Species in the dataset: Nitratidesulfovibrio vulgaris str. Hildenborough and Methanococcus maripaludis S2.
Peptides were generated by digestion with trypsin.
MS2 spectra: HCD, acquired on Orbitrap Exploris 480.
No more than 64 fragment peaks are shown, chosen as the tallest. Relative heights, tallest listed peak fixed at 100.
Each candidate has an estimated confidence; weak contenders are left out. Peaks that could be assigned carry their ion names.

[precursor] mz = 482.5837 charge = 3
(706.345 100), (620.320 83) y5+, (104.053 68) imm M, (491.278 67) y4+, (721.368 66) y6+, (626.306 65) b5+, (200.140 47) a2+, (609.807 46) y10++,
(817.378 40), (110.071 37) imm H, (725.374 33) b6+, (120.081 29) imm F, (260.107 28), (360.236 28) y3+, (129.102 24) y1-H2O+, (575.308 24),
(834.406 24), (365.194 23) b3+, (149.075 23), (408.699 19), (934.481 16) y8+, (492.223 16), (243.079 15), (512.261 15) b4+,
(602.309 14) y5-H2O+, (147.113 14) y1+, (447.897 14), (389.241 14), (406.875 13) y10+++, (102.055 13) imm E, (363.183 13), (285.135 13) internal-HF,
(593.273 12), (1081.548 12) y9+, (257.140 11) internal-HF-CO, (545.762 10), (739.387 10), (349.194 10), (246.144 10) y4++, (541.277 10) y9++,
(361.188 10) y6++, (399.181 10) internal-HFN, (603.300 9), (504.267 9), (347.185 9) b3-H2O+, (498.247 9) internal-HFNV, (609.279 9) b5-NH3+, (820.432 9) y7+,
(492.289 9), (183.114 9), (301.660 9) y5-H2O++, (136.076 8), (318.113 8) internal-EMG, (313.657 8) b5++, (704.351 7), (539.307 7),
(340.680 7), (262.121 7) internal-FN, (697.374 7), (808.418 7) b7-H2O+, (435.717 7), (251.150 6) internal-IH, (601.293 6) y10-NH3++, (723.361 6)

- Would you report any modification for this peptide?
  No reportable modification.

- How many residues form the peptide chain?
  Its length is 12 residues.

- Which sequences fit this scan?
  NIHFNVTEMGRK
Estimated confidence: secure